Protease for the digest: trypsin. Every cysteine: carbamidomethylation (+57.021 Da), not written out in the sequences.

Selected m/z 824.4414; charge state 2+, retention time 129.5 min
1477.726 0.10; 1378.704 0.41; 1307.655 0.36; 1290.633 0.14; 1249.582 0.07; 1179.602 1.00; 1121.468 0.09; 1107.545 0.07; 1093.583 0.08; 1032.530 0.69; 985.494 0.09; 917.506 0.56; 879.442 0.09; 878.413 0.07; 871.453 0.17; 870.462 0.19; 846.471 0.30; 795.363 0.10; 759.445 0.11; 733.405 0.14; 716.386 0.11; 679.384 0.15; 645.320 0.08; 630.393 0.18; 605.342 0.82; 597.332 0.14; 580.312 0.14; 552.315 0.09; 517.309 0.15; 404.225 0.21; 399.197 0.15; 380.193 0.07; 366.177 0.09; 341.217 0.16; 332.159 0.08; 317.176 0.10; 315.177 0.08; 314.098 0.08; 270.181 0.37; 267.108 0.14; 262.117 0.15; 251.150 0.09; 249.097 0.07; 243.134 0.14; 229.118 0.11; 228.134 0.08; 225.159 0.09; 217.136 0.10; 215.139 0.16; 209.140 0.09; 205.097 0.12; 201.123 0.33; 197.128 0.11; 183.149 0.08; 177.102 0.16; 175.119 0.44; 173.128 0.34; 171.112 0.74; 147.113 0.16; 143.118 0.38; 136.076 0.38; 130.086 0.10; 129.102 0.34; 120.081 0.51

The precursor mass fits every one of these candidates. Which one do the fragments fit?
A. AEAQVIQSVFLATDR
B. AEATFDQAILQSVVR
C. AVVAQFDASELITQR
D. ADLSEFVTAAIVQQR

C; AVVAQFDASELITQR.

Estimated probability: 99%
Explained peaks:
120.081 → imm F
143.118 → a2
171.112 → b2
175.119 → y1
197.128 → int(IT-H2O)
215.139 → int(IT)
243.134 → int(EL)
270.181 → b3
341.217 → b4
404.225 → y3
517.309 → y4
630.393 → y5
645.320 → y11-H2O^2
846.471 → y7
917.506 → y8
1032.530 → y9
1179.602 → y10
1290.633 → y11-NH3
1307.655 → y11
1378.704 → y12